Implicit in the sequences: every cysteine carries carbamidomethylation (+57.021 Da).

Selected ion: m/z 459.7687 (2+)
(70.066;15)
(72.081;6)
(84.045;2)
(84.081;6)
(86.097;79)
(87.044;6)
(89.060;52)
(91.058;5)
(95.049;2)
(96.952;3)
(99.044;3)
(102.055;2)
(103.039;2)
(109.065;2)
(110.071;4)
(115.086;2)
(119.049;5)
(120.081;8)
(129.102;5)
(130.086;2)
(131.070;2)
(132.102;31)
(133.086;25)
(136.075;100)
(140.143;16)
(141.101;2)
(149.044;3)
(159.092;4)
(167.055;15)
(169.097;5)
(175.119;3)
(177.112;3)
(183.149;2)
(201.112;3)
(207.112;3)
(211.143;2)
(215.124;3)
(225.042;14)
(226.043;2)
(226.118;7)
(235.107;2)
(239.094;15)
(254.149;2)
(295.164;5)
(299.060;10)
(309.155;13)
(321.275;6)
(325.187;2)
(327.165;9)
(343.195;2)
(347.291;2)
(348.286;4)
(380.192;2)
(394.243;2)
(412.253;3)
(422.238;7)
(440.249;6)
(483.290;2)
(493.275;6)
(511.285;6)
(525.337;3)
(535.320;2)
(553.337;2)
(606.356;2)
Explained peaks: 132.102 = y1, 295.164 = y2, 211.143 = b2, 440.249 = b5, 553.337 = b6, 422.238 = b5-H2O, 535.320 = b6-H2O, 606.356 = b7-H2O, 183.149 = a2, 412.253 = a5, 525.337 = a6, 141.101 = int PA-CO, 169.097 = int PA, 207.112 = int AY-CO, 226.118 = int PAG, 235.107 = int AY, 327.165 = int PAGT, 343.195 = int AGTI, 511.285 = int PAGTIA, 70.066 = immonium P, 86.097 = immonium L/I, 136.075 = immonium Y
Candidate peptides:
#1 LPAGTIAYL 70%
Neutral mass: 917.523 Da

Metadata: Digest: trypsin. Method used for fragmentation: HCD.